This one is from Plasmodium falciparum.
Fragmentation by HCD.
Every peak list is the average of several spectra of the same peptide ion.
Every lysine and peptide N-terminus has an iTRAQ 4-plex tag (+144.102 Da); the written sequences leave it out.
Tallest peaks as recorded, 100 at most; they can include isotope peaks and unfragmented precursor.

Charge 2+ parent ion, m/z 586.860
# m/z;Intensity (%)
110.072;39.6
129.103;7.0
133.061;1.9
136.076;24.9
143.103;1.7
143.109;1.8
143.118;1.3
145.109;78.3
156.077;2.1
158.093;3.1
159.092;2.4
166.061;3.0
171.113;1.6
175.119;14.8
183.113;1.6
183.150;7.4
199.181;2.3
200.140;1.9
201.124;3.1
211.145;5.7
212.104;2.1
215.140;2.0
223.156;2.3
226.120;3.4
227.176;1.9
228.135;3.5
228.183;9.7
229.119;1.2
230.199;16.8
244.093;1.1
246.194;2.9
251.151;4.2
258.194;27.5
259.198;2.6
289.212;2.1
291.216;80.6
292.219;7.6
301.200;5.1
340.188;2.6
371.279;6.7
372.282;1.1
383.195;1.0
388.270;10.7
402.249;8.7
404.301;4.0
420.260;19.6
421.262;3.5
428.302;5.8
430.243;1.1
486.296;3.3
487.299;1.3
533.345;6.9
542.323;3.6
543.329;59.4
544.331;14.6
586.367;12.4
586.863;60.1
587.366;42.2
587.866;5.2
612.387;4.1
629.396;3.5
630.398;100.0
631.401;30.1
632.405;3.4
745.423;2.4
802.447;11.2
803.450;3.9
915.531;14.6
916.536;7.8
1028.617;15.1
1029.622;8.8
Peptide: LLGDPLEK (99%)
Mods: only the fixed ones; Molecular formula: C48[13C]6H93N11[15N]2O15; Intensity explained: 75%; Bond coverage: 7 of 7; Residues whose order the peaks leave open: none
Identified fragments: {"291.216": "y1", "420.260": "y2", "533.345": "y3", "630.398": "y4", "745.423": "y5", "802.447": "y6", "915.531": "y7", "258.194": "b1", "371.279": "b2", "428.302": "b3", "543.329": "b4", "402.249": "y2-H2O", "612.387": "y4-H2O", "230.199": "a1", "586.863": "parent++", "143.118": "int(LG-CO)", "171.113": "int(LG)", "183.150": "int(PL-CO)", "211.145": "int(PL)", "340.188": "int(PLE)", "383.195": "int(LGDP)", "145.109": "cleaved tag", "259.198": "b1 isotope", "292.219": "y1 isotope", "372.282": "b2 isotope", "421.262": "y2 isotope", "544.331": "b4 isotope", "587.366": "parent++ isotope", "587.866": "parent++ 2nd isotope", "631.401": "y4 isotope", "632.405": "y4 2nd isotope", "803.450": "y6 isotope", "916.536": "y7 isotope"}